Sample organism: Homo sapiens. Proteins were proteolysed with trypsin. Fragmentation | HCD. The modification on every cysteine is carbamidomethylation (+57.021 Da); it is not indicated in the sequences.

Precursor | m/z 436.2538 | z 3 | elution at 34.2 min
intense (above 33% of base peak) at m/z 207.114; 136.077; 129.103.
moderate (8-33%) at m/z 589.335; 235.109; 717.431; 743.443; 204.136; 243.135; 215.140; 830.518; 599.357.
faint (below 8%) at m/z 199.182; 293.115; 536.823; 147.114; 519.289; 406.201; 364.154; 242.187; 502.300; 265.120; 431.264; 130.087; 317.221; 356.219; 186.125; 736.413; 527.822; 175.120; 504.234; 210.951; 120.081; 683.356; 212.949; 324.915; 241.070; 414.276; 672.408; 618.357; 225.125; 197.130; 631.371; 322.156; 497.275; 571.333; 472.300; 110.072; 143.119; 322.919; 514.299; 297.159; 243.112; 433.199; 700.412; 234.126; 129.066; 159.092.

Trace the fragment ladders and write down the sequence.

The precursor has m/z 436.2538 and charge 3+, which gives a neutral mass of 1305.740 Da.

y ions read from the C-terminal end; the starting point is water plus a proton (19.018):
y1 147.114: +128.096 = K
y2 204.136: +57.022 = G
y3 317.221: +113.085 = L/I
y4 431.264: +114.043 = N
y5 502.300: +71.036 = A
y6 589.335: +87.035 = S
y7 717.431: +128.096 = K
y8 830.518: +113.087 = L/I
Intact peptide (MH+) less the final y ion: 476.23 = an unresolved gap

b series, read from the N-terminus, starting from a proton (1.007):
b2 235.109: +234.102 = perhaps A + Y, or F + S, or H + P (order unknown)
b3 364.154: +129.045 = E

b 364.154 plus y 830.518 differs from the neutral mass plus two protons by 113.08 = L/I

Result: [234.102]ELLKSANLGK, incomplete where a mass is shown. L stands for leucine or isoleucine, which have the same mass.

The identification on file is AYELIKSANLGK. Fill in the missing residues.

The gap of 234.102 is AY, calculated 234.100.
Total: 1305.729 Da calculated, 1305.740 Da from the precursor.

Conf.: very strong
Ion assignments: 147.114 (y(1)) | 204.136 (y(2)) | 317.221 (y(3)) | 431.264 (y(4)) | 502.300 (y(5)) | 589.335 (y(6)) | 717.431 (y(7)) | 830.518 (y(8)) | 472.300 (y(9)^2+) | 536.823 (y(10)^2+) | 618.357 (y(11)^2+) | 235.109 (b(2)) | 364.154 (b(3)) | 129.103 (y(1)-18) | 130.087 (y(1)-17) | 186.125 (y(2)-18) | 527.822 (y(10)-18^2+) | 700.412 (b(6)-18) | 207.114 (a(2)) | 215.140 (EL-28 internal) | 225.125 (EL-18 internal) | 242.187 (IK internal) | 243.135 (EL internal) | 265.120 (YE-28 internal) | 293.115 (YE internal) | 356.219 (ELI internal) | 406.201 (YEL internal) | 136.077 (imm(Y))